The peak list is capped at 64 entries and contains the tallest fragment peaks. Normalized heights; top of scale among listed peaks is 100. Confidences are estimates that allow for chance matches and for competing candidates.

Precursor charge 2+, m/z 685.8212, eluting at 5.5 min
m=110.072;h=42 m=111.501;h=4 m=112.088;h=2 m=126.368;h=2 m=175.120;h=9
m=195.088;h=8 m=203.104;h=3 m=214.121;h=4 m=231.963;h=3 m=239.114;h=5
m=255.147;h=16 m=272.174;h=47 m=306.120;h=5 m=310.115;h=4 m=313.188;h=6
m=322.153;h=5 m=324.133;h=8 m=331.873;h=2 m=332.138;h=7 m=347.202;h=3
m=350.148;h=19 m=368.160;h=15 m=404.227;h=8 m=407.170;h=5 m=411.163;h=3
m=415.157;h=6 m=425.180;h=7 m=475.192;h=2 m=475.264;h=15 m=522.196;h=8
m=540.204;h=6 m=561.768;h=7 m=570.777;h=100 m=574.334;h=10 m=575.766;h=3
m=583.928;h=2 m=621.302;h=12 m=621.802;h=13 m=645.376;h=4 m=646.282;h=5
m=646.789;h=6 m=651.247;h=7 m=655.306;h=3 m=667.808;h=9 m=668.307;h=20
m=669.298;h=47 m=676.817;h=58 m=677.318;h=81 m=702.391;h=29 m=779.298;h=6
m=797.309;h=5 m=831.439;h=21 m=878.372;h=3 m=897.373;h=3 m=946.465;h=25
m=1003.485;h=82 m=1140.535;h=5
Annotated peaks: 175.12 (y1+ +R), 347.20 (y3+ +AT), 404.23 (y4+ +G), 475.26 (y5+ +A), 574.33 (y6+ +V), 645.38 (y7+ +A), 702.39 (y8+ +G), 831.44 (y9+ +E), 946.47 (y10+ +D), 1003.49 (y11+ +G), 1140.54 (y12+ +H), 570.78 (y12++), 621.30 (y13++ +T), 368.16 (b3+ +ETH), 425.18 (b4+ +G), 540.20 (b5+ +D), 797.31 (b8+ +EGA), 561.77 (y12-H2O++), 350.15 (b3-H2O+), 407.17 (b4-H2O+), 522.20 (b5-H2O+), 651.25 (b6-H2O+), 779.30 (b8-H2O+), 878.37 (b9-H2O+), 203.10 (a2+), 676.82 (precursor-H2O++), 677.32 (precursor-NH3++), 195.09 (internal HG), 239.11 (internal TH), 310.12 (internal HGD), 411.16 (internal THGD), 110.07 (Imm-H), 112.09 (Imm-R-NH3), 621.80 (y13++ isotope)
Possible peptides:
#1 ETHGDEGAVAGATR: firm
Formula: C54H87N19O23; Calculated mass: 1369.6222 Da; Error: +4.1 ppm; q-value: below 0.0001; From protein: Hut operon positive regulatory protein (DEACI_2584, A0A8S0W3V9); Location: 70-83; Taxon: Acididesulfobacillus acetoxydans; Measured neutral mass: 1369.628 Da

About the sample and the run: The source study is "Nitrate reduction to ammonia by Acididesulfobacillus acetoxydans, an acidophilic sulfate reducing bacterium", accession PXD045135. Sampled organism(s): Acididesulfobacillus acetoxydans. Conditions of this sample: strain: DSM 29876; material: cells; medium: anoxic basal medium with glycerol and yeast extract; time: mid-exponential phase; treatment: nitrate as electron acceptor (20 mM nitrate). The protease here was trypsin. Tandem mass spectra were obtained on Orbitrap Exploris 480 by means of HCD fragmentation.